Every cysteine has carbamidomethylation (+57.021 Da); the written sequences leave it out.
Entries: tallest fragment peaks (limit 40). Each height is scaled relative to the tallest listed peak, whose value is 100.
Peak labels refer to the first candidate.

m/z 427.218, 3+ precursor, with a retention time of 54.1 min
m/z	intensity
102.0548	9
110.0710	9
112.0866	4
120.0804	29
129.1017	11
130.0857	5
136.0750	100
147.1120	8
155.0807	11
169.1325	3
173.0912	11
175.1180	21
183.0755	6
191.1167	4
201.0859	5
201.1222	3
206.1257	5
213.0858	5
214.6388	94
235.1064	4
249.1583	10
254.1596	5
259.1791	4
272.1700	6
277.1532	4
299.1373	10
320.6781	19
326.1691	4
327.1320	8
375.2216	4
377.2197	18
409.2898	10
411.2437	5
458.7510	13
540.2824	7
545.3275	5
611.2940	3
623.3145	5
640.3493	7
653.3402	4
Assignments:
y(1)	175.1180
y(3)^2	214.6388
y(5)	640.3493
y(5)^2	320.6781
y(6)^2	377.2197
y(7)^2	458.7510
y(8)^2	540.2824
b(2)	201.0859
y(3)-NH3	411.2437
y(3)-NH3^2	206.1257
b(2)-H2O	183.0755
a(1)	102.0548
a(2)	173.0912
int(PD)	213.0858
int(AY)	235.1064
int(YL-CO)	249.1583
int(PR)	254.1596
int(YL)	277.1532
int(YY-CO)	299.1373
int(LPD)	326.1691
int(YY)	327.1320
R-NH3 immonium	112.0866
Y immonium	136.0750
What it could be: {"EAYYLPDPRR": 0.99}
PTMs: none
Bonds covered: 6 of 9
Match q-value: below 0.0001
From protein: N-acetylgalactosamine kinase (GALK2, A0A671VW61)
Protein positions: 431-440
Residues whose order the peaks leave open: E1-A2, P6-D7, P8-R9

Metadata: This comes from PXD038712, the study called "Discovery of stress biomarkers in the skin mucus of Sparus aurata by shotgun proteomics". Source organism: Sparus aurata. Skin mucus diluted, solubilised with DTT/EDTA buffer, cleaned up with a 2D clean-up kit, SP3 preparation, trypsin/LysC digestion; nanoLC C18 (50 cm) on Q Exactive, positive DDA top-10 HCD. Recorded for this sample: material: skin mucus; treatment: hypoxia. Protein digestion was performed with trypsin. The mass spectrometer used for acquisition was Q Exactive.